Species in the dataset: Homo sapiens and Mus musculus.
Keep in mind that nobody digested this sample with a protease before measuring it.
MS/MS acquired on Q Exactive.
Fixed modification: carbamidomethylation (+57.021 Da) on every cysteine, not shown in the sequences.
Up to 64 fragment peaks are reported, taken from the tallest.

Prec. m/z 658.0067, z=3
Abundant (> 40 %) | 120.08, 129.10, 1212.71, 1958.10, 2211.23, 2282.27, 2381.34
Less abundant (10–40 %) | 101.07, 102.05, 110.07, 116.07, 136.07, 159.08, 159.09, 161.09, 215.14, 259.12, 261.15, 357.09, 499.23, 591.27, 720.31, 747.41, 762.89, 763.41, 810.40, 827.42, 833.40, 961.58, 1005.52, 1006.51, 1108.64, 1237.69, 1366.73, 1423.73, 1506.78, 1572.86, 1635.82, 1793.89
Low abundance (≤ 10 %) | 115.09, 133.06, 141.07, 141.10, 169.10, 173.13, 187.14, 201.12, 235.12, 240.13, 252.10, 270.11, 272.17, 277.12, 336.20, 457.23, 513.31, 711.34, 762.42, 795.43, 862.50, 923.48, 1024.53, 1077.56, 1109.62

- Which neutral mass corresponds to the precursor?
  From (m/z − 1.00728) × 3 we get 1970.998 Da.

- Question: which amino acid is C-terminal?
  Alanine, A.

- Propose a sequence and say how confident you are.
  VVHKAVLDVFEEGTEASAA
Match probability: 99%

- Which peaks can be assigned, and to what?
  - 161.09: y2
- 336.20: b3
- 862.50: b8
- 961.58: b9
- 1108.64: b10
- 1237.69: b11
- 1366.73: b12
- 1423.73: b13
- 762.89: b14^2+
- 827.42: b15^2+
- 1506.78: b14-H2O
- 1635.82: b15-H2O
- 1793.89: b17-H2O
- 102.05: imm. E
- 110.07: imm. H
- 120.08: imm. F

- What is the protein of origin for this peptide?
  Alpha-1-antichymotrypsin (SERPINA3, P01011, Homo sapiens), residues 357 to 375.

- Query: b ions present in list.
  b3, b8, b9, b10, b11, b12, b13, b14 and b15.

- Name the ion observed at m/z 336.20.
  Ion b3 is the peak at m/z 336.20: the first 3 residues (VVH), charge 1+.

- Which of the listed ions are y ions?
  y2.